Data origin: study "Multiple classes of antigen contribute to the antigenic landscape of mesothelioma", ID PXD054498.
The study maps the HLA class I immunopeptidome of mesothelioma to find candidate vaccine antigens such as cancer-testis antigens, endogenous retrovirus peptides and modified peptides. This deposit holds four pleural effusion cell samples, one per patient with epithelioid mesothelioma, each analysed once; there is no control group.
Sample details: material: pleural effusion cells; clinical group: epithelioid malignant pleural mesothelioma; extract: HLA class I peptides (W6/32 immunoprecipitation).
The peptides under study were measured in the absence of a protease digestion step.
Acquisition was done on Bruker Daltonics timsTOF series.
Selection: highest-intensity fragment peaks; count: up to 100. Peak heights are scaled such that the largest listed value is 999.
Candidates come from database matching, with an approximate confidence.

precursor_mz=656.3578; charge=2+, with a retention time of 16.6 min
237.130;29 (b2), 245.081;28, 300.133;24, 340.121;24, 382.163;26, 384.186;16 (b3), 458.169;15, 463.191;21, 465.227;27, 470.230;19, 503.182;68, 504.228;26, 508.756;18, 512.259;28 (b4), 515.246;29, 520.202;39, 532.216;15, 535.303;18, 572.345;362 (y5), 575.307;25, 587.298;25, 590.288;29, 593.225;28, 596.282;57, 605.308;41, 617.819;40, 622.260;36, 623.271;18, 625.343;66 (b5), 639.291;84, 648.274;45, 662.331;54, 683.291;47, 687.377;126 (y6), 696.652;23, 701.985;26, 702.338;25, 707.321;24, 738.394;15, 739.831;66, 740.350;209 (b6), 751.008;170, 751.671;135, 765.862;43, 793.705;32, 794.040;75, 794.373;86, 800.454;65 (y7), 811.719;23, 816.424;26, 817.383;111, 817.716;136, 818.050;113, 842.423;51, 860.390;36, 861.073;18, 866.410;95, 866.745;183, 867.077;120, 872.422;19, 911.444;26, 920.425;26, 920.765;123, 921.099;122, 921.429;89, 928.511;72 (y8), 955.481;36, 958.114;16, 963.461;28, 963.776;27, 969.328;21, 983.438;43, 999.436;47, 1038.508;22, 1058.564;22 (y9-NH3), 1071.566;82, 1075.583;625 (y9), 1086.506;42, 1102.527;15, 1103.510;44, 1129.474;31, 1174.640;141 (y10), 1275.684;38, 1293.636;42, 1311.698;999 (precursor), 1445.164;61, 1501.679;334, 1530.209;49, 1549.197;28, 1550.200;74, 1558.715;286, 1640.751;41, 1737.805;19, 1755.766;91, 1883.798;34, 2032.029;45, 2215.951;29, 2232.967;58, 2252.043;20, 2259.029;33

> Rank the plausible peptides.
HVFQIDPATKR (confidence 99%)

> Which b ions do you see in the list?
b2, b3, b4, b5 and b6.

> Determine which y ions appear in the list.
y5, y6, y7, y8, y9 and y10.

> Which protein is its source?
Homer protein homolog 3 (HOMER3, Q9NSC5), residues 15 to 25.

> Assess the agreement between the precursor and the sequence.
Against the calculated m/z of 656.3620, the error is -6.5 ppm.